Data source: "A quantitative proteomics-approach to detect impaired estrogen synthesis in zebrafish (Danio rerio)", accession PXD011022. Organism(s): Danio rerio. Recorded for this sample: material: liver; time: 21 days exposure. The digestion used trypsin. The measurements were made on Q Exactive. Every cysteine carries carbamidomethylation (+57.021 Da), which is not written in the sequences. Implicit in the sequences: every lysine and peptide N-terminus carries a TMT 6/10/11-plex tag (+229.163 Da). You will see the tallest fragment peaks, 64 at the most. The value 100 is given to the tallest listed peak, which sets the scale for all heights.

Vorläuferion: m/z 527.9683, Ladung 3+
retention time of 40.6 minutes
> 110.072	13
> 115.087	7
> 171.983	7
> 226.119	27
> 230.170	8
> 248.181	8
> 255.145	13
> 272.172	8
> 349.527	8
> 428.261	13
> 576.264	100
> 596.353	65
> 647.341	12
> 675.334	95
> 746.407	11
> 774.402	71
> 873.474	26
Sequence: GCEVVVIPAGVPR - 99%
Elemental formula: C67[13C]4H121N18[15N]O19S
Precursor mass error: -5.1 ppm
Matched intensity: 91%
Cleavages seen: 7 of 12
Protein match: Malate dehydrogenase (mdh2, Q7T334)
Neutral mass: 1580.883 Da
Stretches of unproven order: G1-E3, P8-A9, G10-V11, P12-R13
Assigned peaks: 226.119 [PAG internal] | 230.170 [whole tag] | 255.145 [y2-NH3] | 272.172 [y2] | 428.261 [y4] | 576.264 [b3] | 596.353 [y6] | 647.341 [a4] | 675.334 [b4] | 746.407 [a5] | 774.402 [b5] | 873.474 [b6]